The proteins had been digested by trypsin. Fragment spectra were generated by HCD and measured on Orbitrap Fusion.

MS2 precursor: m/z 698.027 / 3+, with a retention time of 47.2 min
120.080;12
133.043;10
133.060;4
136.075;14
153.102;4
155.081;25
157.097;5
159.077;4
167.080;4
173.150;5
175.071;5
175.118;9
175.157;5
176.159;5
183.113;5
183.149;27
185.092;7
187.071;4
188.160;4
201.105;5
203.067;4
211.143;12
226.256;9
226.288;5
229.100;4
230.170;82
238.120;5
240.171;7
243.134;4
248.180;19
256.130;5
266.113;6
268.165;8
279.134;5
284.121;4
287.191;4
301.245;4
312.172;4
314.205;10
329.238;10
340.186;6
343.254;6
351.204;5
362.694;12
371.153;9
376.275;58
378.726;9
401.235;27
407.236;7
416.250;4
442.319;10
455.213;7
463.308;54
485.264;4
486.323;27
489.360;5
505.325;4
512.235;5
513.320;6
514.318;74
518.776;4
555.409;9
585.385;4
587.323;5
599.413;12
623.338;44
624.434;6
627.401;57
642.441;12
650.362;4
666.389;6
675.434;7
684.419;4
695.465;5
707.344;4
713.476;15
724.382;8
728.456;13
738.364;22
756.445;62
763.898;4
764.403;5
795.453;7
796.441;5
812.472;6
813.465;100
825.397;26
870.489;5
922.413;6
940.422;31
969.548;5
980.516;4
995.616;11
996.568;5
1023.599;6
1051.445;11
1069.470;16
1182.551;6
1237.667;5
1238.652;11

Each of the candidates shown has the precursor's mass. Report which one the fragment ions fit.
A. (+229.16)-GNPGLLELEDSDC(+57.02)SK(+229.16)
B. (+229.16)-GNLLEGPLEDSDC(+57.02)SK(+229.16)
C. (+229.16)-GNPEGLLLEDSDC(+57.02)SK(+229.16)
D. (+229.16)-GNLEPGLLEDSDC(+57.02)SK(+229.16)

Answer: B, (+229.16)-GNLLEGPLEDSDC(+57.02)SK(+229.16).

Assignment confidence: 99%
Explained peaks:
133.043 → imm C(cam)
155.081 → internal GP
159.077 → internal EG-CO
175.071 → internal DS-CO
183.149 → internal PL-CO
187.071 → internal EG
203.067 → internal DS
211.143 → internal PL
230.170 → tag ion
243.134 → internal LE
266.113 → internal EGP-H2O
268.165 → internal GPL
284.121 → internal EGP
287.191 → b(1)
312.172 → y(3) 2+
340.186 → internal PLE
376.275 → y(1)
401.235 → b(2)
455.213 → internal PLED
463.308 → y(2)
486.323 → a(3)
514.318 → b(3)
623.338 → y(3)
627.401 → b(4)
738.364 → y(4)
756.445 → b(5)
795.453 → b(6)-H2O
796.441 → b(6)-NH3
813.465 → b(6)
825.397 → y(5)
922.413 → y(6)-H2O
940.422 → y(6)
1023.599 → b(8)
1051.445 → y(7)-H2O
1069.470 → y(7)
1182.551 → y(8)